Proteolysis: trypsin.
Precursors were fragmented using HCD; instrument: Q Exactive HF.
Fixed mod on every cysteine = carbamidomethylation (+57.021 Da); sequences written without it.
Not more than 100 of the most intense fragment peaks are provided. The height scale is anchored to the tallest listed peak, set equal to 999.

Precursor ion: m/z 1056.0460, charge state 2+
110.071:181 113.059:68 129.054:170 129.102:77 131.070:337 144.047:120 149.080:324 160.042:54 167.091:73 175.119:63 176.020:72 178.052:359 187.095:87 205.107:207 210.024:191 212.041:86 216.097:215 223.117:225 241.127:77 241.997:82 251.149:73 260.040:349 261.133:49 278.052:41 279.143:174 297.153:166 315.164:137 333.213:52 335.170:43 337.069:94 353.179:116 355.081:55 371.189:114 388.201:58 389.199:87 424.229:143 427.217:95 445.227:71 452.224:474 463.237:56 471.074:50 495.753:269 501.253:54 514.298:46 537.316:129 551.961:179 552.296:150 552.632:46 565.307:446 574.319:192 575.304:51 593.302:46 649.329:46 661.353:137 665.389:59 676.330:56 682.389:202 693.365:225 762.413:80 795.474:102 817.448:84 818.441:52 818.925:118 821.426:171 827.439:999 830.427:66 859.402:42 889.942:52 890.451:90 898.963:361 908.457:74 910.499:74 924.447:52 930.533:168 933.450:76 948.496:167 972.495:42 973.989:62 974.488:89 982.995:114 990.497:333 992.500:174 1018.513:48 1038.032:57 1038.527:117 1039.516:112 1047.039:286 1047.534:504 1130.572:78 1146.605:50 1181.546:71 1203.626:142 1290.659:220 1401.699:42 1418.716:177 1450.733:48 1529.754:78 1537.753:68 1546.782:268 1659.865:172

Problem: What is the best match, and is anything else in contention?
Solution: SQVHLQQSGSELRSPGSSVK (prob. 99%)

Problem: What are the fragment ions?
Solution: {"imm(H)": 110.071, "y1-18": 129.102, "b2": 216.097, "internal HL": 251.149, "b3-18": 297.153, "b3": 315.164, "y3": 333.213, "a4": 424.229, "b4": 452.224, "a5": 537.316, "b5": 565.307, "y6": 574.319, "y7": 661.353, "b6-17": 676.330, "b6": 693.365, "y8": 817.448, "b7": 821.426, "y16^2+": 830.427, "b17^2+": 889.942, "b8-18": 890.451, "y17^2+": 898.963, "b8": 908.457, "b18-18^2+": 924.447, "y9": 930.533, "b18^2+": 933.450, "y18^2+": 948.496, "b19-18^2+": 973.989, "b19-17^2+": 974.488, "b19^2+": 982.995, "prec-18^2+": 1047.039, "prec-17^2+": 1047.534, "y11": 1146.605, "b11": 1181.546, "y12": 1203.626, "y13": 1290.659, "y14-17": 1401.699, "y14": 1418.716, "b13": 1450.733, "y15-17": 1529.754, "b14": 1537.753, "y15": 1546.782, "y16": 1659.865}

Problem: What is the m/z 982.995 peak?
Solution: m/z 982.995 is due to b19^2+, that is, the first 19 residues (SQVHLQQSGSELRSPGSSV), charge 2+.